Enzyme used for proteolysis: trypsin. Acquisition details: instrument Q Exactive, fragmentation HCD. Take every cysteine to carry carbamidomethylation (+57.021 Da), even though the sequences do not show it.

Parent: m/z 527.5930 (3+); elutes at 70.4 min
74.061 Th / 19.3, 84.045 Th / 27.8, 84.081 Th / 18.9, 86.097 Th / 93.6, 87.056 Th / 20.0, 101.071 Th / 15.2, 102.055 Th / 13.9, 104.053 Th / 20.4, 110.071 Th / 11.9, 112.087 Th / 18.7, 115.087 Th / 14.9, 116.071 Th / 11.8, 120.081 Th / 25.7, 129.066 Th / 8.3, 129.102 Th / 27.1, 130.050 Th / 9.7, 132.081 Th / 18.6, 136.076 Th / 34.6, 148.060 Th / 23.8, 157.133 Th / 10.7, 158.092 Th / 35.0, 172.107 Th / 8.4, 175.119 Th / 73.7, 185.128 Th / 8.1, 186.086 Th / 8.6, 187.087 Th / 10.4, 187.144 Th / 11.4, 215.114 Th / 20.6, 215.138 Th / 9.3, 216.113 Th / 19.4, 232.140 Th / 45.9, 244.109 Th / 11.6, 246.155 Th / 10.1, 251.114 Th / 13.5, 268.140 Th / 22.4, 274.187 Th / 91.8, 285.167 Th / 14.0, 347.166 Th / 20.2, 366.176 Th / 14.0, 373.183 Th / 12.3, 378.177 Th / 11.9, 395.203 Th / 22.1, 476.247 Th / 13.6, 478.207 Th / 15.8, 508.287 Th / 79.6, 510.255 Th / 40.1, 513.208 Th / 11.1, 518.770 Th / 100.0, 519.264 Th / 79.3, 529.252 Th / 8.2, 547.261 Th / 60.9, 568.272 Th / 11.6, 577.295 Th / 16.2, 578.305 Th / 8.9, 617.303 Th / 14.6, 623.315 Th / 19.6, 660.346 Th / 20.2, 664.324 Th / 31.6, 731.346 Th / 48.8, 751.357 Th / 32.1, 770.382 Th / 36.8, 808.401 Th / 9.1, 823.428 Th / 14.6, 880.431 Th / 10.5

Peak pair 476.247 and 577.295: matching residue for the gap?
Gap: 101.048 | Match: threonine (T) | Residue mass: 101.048

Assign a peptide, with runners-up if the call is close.
TDRPFNVSSTSDVR
Assignment confidence: 99%

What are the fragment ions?
74.061 is a1 | 87.056 is N immonium | 112.087 is R-NH3 immonium | 120.081 is F immonium | 158.092 is y1-NH3 | 175.119 is y1 | 274.187 is y2 | 366.176 is b6 2+ | 373.183 is b3 | 476.247 is y4 | 547.261 is y10-H2O 2+ | 577.295 is y5 | 617.303 is b5 | 664.324 is y6 | 731.346 is b6 | 751.357 is y7

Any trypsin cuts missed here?
No missed cleavages.

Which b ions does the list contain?
b3, b5 and b6.

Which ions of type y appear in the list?
y1, y2, y4, y5, y6 and y7.